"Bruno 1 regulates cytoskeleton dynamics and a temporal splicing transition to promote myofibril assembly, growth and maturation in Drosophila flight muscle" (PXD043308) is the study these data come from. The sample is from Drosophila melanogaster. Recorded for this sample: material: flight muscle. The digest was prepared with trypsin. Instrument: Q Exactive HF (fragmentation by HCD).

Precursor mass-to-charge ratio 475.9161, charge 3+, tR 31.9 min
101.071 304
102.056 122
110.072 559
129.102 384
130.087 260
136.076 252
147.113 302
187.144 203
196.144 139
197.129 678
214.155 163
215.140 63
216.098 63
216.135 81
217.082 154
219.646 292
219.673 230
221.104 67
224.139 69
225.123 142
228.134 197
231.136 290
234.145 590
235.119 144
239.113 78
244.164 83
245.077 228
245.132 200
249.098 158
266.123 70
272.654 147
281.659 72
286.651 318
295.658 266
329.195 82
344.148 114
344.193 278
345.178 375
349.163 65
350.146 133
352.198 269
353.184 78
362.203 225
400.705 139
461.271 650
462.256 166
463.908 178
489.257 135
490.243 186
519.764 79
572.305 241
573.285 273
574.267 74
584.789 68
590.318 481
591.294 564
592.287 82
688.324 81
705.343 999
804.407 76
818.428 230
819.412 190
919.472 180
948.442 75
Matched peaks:
147.113	y1 +K
234.145	y2 +S
362.203	y3 +Q
461.271	y4 +V
231.136	y4^2
590.318	y5 +E
295.658	y5^2
705.343	y6 +N(+0.98)
818.428	y7 +L
919.472	y8 +T
129.102	y1-H2O
130.087	y1-NH3
216.135	y2-H2O
344.193	y3-H2O
345.178	y3-NH3
572.305	y5-H2O
573.285	y5-NH3
286.651	y5-H2O^2
688.324	y6-NH3
400.705	y7-H2O^2
519.764	y9-H2O^2
224.139	b2-H2O
225.123	b2-NH3
352.198	b3-H2O
353.184	b3-NH3
489.257	b4-H2O
490.243	b4-NH3
245.132	b4-H2O^2
591.294	b5-NH3
819.412	b7-NH3
948.442	b8-NH3
101.071	a1
214.155	a2
187.144	internal TL-CO
197.129	internal TL-H2O
215.140	internal TL
216.098	internal QS
217.082	internal N(+0.98)E-CO
221.104	internal HT-H2O
228.134	internal VQ
239.113	internal HT
245.077	internal N(+0.98)E
266.123	internal QH
102.056	E immonium
110.072	H immonium
Suggested sequence: QLQHTLN(+0.98)EVQSK
Confidence: near certain, 98%
Modified residues: deamidation on N7 | Monoisotopic mass: 1424.7260 Da | Error: +0.4 ppm | Intensity explained: 82% | Observed mass: 1424.726 Da